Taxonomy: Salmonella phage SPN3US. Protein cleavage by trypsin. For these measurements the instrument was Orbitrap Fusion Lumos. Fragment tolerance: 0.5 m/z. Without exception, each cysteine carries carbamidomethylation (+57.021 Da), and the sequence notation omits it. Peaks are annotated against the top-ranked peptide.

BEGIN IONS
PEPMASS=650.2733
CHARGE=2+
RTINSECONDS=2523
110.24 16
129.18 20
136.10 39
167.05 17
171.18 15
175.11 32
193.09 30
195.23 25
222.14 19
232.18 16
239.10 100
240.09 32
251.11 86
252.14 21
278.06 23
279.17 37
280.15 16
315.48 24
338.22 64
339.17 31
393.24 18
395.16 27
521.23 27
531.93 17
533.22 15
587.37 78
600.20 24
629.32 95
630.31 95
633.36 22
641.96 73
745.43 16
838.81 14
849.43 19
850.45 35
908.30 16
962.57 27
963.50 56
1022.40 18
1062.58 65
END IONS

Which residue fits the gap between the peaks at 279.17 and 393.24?
For a gap of 114.07, the match is asparagine (N), with residue mass 114.04.

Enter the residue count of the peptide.
Peptide length = 10 residues.

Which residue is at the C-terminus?
Residue: arginine (R).

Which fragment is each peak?
175.11 y1 | 232.18 y2 | 395.16 y3 | 629.32 y5 | 315.48 y5^2 | 279.17 b2 | 393.24 b3 | 251.11 a2 | 110.24 Imm-H | 136.10 Imm-Y

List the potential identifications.
1. DYNYDPHYGR (confidence 99%)

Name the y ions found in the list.
y1, y2, y3 and y5.

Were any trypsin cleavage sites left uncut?
No missed cleavages.

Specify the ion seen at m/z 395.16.
Peak at m/z 395.16, assigned y3: the last 3 residues (YGR), charge 1+.

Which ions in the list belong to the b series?
b2 and b3.